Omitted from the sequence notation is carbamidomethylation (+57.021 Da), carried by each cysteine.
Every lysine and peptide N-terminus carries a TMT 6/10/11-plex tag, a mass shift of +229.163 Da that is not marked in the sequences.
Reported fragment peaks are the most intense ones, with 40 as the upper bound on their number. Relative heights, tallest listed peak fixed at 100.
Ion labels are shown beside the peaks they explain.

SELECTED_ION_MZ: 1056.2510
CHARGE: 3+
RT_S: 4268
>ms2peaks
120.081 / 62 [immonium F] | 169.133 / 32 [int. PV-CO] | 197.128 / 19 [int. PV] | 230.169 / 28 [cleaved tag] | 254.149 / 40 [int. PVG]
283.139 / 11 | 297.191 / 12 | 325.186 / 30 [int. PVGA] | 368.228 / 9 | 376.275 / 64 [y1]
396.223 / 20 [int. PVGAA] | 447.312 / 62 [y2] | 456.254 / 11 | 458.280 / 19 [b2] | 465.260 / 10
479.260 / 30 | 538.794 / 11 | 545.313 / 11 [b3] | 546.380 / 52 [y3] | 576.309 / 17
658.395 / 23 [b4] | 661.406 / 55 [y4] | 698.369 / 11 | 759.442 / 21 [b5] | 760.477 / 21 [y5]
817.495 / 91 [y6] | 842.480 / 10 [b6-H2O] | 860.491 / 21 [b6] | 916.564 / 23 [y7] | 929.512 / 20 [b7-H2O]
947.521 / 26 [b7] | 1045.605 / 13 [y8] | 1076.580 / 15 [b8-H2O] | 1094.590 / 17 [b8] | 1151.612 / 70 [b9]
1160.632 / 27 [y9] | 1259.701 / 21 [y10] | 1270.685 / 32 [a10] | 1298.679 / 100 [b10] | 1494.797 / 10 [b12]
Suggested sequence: LDSLTTSFGFPVGAATLVDEVGVDVAK
Est. probability: 0.99
Modified residues: only the fixed ones; Chemical formula: C138[13C]8H234N30[15N]2O45; Theoretical neutral mass: 3165.7215 Da; Error: +3.1 ppm; Share of listed intensity explained: 90%; Bond coverage: 20 of 26; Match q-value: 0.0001; From protein: Trifunctional enzyme subunit alpha, mitochondrial (HADHA, P40939); Location: 571-597; Measured neutral mass: 3165.731 Da; Order taken from the database: L1-D2, P11-V12, G13-L17

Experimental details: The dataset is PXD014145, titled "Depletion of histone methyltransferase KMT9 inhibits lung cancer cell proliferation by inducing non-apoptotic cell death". Sample: Homo sapiens. The sample: strain: A549; material: cells; time: 3 days after transfection; medium: DMEM with 10% fetal calf serum; mixed conditions: siControl and siKMT9alpha knock-down, 4 replicates each. Proteolytic enzyme: trypsin. The mass spectrometer used was Q Exactive, with HCD as the fragmentation method.